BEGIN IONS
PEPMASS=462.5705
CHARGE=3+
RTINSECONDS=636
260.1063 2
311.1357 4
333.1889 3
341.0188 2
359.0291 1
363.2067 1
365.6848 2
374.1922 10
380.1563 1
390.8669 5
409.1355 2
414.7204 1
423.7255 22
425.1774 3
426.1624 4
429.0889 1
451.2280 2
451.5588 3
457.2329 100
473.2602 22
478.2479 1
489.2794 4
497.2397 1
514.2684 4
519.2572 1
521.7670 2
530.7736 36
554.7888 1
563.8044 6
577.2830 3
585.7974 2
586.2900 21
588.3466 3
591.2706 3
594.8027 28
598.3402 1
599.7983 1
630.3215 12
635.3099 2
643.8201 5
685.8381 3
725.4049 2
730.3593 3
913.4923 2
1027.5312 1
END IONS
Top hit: VC(cam)VNSTHVATAAR (90%)
Molecular formula: C56H96N20O19S | Monoisotopic mass: 1384.6881 Da | Intensity explained: 9% | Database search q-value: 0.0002 | Protein match: Deoxyribose-phosphate aldolase (deoC, Q1D0G6) | Position in protein: 43-55 | Specificity: one end was not made by the enzyme
Fragment assignments: 260.1063 [b2]; 363.2067 [y7++]; 489.2794 [y5]; 514.2684 [y10++]; 563.8044 [y11++]; 588.3466 [y6]; 635.3099 [y12-NH3++]; 643.8201 [y12++]; 725.4049 [y7]; 913.4923 [y9]; 1027.5312 [y10]

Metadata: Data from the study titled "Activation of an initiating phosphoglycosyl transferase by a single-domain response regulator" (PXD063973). The material is from Myxococcus xanthus DK 1622. Experimental condition: strain: DK1622 background; material: cells. The protease used was trypsin. Spectra from Orbitrap Exploris 480, fragmentation method HCD.